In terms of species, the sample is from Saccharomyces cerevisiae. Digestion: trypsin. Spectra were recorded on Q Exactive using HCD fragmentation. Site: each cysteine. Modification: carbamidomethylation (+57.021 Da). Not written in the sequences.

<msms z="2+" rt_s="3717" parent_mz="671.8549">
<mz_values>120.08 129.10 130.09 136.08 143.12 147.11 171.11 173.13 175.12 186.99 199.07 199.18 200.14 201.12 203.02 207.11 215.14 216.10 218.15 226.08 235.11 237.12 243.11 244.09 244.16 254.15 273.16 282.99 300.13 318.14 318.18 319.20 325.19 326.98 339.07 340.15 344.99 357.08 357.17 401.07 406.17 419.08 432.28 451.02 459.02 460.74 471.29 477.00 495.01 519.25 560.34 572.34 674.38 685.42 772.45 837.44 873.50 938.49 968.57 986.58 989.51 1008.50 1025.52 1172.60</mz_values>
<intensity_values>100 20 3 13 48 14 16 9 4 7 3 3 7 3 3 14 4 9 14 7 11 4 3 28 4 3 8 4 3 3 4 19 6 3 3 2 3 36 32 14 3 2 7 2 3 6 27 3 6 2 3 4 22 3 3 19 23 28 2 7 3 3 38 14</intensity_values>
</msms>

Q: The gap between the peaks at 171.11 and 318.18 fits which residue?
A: Observed 147.07, residue mass 147.07, matched to phenylalanine (F).

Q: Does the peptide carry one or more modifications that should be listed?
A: Negative.

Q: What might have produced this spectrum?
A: GIFSTYNQLTAK
Confidence in the match: 0.99
Runners-up: none

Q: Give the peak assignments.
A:
120.08  Imm-F
129.10  y1-H2O
130.09  y1-NH3
136.08  Imm-Y
143.12  a2
147.11  y1
171.11  b2
200.14  y2-H2O
201.12  y2-NH3
207.11  FS-CO internal
215.14  LT internal
218.15  y2
235.11  FS internal
243.11  NQ internal
318.18  b3
319.20  y3
406.17  YNQ internal
432.28  y4
460.74  y8-H2O^2
519.25  YNQL internal
560.34  y5
674.38  y6
837.44  y7
938.49  y8
1008.50  y9-NH3
1025.52  y9
1172.60  y10

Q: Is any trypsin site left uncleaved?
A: No missed cleavages.

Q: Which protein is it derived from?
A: Endoplasmic reticulum transmembrane protein 1 (YET1, P35723), residues 33 to 44.

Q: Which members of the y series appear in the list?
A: y1, y2, y3, y4, y5, y6, y7, y8, y9 and y10.